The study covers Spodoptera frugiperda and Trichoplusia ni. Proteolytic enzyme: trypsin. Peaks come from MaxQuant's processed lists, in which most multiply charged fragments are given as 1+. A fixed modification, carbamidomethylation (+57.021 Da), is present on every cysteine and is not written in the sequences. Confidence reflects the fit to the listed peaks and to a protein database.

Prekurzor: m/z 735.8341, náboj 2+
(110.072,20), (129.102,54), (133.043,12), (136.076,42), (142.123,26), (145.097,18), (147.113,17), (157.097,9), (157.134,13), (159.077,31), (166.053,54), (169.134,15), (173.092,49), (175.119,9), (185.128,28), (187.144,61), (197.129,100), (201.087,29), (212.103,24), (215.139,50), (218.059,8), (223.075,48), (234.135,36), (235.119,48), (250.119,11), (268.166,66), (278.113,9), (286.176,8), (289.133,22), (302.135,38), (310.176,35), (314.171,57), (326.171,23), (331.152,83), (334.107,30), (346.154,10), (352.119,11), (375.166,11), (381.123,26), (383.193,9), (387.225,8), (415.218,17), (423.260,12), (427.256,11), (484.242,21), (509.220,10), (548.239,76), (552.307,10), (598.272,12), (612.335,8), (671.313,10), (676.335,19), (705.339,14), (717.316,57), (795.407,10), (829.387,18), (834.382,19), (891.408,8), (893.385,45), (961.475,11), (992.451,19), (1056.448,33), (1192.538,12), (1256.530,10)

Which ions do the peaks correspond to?
y1: 166.05
y2: 223.08
y3: 352.12
y5: 548.24
y6: 676.34
y8: 893.39
y9: 1056.45
y11: 1256.53
b2: 215.14
b3: 286.18
b4: 415.22
y2-CH4SO: 159.08
y3-H2O: 334.11
y5-CH4SO: 484.24
y6-CH4SO: 612.34
y8-CH4SO: 829.39
y9-CH4SO: 992.45
y11-CH4SO: 1192.54
b2-H2O: 197.13
b3-H2O: 268.17
a2: 187.14
a4: 387.23
int(TAE): 302.14
int(PVE): 326.17
int(GCK): 346.15
int(YGC): 381.12
int(PVEG): 383.19
int(YGCK): 509.22
imm. C(cam): 133.04
imm. Y: 136.08

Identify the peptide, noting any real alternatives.
ITAEYGCKPVEGM[+15.9949]
Conf.: 99%
Next best: none found

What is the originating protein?
Proliferation-associated protein 2G4 (LOC118268095, A0A2H1WJA6, Spodoptera frugiperda), residues 169 to 181.

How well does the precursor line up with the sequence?
Calculated m/z 735.8338 implies an error of +0.4 ppm.

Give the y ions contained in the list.
y1, y2, y3, y5, y6, y8, y9 and y11.

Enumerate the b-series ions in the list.
b2, b3 and b4.